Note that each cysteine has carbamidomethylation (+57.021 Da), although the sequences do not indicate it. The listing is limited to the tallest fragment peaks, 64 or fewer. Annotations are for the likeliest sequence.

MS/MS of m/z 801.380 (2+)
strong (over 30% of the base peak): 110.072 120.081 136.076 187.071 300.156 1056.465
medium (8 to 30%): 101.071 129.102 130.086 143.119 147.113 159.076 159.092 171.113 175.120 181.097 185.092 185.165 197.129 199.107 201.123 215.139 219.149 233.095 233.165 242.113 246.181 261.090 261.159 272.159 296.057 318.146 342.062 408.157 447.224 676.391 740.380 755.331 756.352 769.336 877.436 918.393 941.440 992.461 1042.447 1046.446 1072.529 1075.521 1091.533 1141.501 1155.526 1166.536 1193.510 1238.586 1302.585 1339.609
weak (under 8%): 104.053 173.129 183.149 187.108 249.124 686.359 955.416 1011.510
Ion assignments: Imm-F at 120.081, b3 at 300.156, b2 at 187.071, y9 at 1056.465, y1 at 147.113, y1-H2O at 129.102, y9-CH4SO at 992.461, y8 at 941.440, y1-NH3 at 130.086, a2 at 159.076, y6 at 756.352, y10 at 1155.526, y8-CH4SO at 877.436, b4 at 447.224, a3 at 272.159, Imm-Q at 101.071, y10-CH4SO at 1091.533, y2 at 246.181, Imm-M at 104.053
What it could be:
  DALFVDGQFTM[Oxidation]DVK 0.99
Elemental formula: C71H108N16O24S
Explained intensity: 42%
Bonds covered: 8 of 13
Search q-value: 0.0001
Protein match: Profilin (pfn1, E7F0A1)
Location: 76-89
Measured neutral mass: 1600.745 Da
Stretches of unproven order: D1-A2, G7-Q8, F9-D12

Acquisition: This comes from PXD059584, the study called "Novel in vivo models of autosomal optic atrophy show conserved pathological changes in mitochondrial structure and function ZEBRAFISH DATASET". The sample was prepared from Danio rerio. Sample details: material: larval heads. Proteolytic enzyme: trypsin. Spectrometer: Q Exactive. Peaks come from MaxQuant's processed lists, in which most multiply charged fragments are given as 1+.